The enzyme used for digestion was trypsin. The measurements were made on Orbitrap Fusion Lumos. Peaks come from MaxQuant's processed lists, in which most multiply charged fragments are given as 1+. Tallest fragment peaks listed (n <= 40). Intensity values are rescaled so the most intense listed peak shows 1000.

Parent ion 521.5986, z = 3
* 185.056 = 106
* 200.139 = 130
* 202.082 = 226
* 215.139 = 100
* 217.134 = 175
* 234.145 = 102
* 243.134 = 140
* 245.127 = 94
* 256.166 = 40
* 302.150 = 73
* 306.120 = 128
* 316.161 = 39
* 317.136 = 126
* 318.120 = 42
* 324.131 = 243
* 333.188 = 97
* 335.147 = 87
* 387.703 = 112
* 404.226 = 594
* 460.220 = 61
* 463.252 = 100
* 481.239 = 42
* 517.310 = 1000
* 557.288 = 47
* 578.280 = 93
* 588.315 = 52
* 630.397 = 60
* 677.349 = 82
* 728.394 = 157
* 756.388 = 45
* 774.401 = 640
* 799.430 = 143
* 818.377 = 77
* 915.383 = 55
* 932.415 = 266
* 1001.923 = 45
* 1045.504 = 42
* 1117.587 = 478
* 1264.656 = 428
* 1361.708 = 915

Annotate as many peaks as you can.
1361.708 y13 | 774.401 y7 | 1117.587 y11 | 1264.656 y12 | 202.082 b2 | 217.134 internal-PF-CO | 200.139 internal-AK | 387.703 y7++ | 185.056 b2-NH3 | 234.145 y2 | 463.252 y4 | 245.127 internal-PF | 578.280 y5 | 677.349 y6 | 302.150 internal-PFG | 460.220 internal-PFGSA | 588.315 internal-PFGSAK | 756.388 y7-H2O

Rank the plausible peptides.
SNPFGSAKPVDTQSK
Assignment confidence: almost certain, 99%

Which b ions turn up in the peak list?
b2.

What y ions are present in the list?
y2, y4, y5, y6, y7, y11, y12 and y13.

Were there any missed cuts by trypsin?
No.

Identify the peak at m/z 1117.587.
The peak at m/z 1117.587 belongs to y11, i.e. the last 11 residues (GSAKPVDTQSK), charge 1+.